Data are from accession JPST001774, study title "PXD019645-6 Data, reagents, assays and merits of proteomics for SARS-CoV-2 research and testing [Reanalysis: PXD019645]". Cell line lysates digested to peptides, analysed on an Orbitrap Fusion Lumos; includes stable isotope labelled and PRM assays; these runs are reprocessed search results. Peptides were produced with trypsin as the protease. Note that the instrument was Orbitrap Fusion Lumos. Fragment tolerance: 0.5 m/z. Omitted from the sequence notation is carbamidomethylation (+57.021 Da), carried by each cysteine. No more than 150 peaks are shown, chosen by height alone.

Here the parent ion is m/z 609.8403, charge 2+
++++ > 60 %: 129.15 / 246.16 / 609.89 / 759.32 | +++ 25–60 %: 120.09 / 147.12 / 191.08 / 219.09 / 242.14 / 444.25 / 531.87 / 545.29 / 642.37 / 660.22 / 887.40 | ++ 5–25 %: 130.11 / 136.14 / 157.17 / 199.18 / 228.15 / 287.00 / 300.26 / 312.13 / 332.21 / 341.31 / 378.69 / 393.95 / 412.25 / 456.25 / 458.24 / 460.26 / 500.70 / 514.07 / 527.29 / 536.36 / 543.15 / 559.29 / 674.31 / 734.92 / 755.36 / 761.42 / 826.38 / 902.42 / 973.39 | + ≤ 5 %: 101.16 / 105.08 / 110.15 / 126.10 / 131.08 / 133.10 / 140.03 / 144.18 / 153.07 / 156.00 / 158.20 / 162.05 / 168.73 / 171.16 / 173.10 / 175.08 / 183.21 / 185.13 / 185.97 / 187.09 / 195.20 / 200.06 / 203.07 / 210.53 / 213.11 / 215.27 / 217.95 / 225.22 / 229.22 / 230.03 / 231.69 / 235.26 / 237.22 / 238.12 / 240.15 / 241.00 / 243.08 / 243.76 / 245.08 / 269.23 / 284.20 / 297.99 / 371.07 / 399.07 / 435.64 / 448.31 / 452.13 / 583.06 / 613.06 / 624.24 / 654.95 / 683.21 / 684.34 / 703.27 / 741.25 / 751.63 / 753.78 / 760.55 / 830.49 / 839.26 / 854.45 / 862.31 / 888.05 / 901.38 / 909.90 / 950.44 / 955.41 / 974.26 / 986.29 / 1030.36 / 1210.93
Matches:
- FALKVDSPDVK (secure)
Modified residues: none
Chemical formula: C56H91N13O17
Calculated monoisotopic mass: 1217.6656 Da
Precursor error: +0.4 ppm
Explained intensity: 49%
Cleavages seen: 9 of 10
Residues the ladder does not order: P8-D9
Ion assignments:
759.32	y7
246.16	y2
219.09	b2
147.12	y1
887.40	y8
444.25	y8^2
191.08	a2
660.22	y6
545.29	y5
500.70	y9^2
559.29	b5
458.24	y4
674.31	b6
536.36	y10^2
973.39	b9
332.21	b3
460.26	b4
228.15	y2-18
527.29	y10-18^2 or y5-18
761.42	b7
741.25	y7-18
830.49	a8
974.26	b9 iso1